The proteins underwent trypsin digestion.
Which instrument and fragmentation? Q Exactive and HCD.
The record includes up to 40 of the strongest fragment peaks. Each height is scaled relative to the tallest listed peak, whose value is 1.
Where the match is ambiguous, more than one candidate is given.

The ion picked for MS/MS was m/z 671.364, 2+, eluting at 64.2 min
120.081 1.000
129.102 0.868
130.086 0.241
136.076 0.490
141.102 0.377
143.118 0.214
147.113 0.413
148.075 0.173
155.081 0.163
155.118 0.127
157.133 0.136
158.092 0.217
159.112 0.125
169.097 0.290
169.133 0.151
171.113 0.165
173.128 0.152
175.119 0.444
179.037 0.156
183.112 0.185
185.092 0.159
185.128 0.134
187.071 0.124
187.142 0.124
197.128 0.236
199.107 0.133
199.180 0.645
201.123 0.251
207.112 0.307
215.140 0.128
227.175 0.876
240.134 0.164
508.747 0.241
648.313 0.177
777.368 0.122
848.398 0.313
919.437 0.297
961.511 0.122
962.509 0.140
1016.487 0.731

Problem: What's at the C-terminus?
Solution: K, that is, lysine.

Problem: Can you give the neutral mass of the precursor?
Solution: 1340.713 Da, where the mass equals 2 times (m/z − 1.00728).

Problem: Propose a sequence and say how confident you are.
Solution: LLVPAAEGEDSLK
Chance of being right: 99%

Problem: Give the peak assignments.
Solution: 147.11 y1; 648.31 y6; 777.37 y7; 848.40 y8; 919.44 y9; 1016.49 y10; 508.75 y10^2; 227.18 b2; 129.10 y1-18; 130.09 y1-17; 199.18 a2; 240.13 int. PAA

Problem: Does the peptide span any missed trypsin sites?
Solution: Zero.